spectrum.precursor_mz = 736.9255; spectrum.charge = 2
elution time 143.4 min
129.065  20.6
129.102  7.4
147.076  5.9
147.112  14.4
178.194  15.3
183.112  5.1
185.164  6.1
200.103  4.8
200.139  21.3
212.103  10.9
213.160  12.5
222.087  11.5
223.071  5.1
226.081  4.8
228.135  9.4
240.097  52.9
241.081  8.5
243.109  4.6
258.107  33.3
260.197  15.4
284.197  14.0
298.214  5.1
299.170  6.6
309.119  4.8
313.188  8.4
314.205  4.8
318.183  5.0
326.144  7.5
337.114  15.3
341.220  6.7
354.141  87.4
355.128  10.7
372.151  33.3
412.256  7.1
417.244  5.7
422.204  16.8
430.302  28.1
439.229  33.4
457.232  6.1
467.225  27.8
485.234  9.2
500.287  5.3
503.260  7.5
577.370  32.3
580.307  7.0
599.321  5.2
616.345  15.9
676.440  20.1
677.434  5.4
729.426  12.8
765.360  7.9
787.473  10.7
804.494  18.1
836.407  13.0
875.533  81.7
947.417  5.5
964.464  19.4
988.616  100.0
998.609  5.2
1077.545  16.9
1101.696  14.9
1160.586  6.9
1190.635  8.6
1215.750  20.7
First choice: EQNILAQVFGILK (confidence 0.99)
Molecular formula: C68H113N17O19 | Theoretical neutral mass: 1471.8399 Da | Error: -2.3 ppm | Share of listed intensity explained: 69% | Backbone bonds with an ion: 10 of 12 | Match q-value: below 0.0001 | Order not fixed by the main ion series: E1-Q2, G10-I11
Annotated peaks: [(129.102, "y1-H2O"), (147.112, "y1"), (200.103, "AQ internal"), (200.139, "NI-CO internal"), (228.135, "NI internal"), (240.097, "b2-H2O"), (241.081, "b2-NH3"), (243.109, "QN internal"), (258.107, "b2"), (260.197, "y2"), (284.197, "GIL internal"), (298.214, "ILA internal"), (299.170, "AQV internal"), (313.188, "LAQ internal"), (318.183, "FGI internal"), (341.220, "NIL internal"), (354.141, "b3-H2O"), (355.128, "b3-NH3"), (372.151, "b3"), (412.256, "NILA internal"), (430.302, "y4"), (467.225, "b4-H2O"), (485.234, "b4"), (577.370, "y5"), (580.307, "b5-H2O"), (676.440, "y6"), (787.473, "y7-NH3"), (804.494, "y7"), (875.533, "y8"), (988.616, "y9"), (1101.696, "y10"), (1215.750, "y11")]

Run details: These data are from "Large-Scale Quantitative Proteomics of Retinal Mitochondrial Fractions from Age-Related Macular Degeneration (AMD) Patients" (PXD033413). Sample species: Homo sapiens. Sample conditions: material: retinal pigment epithelium, organelle-enriched fraction; clinical group: early AMD (Minnesota Grading System stage 2). The peptides result from digestion with trypsin. Instrument of acquisition: Orbitrap Fusion Lumos.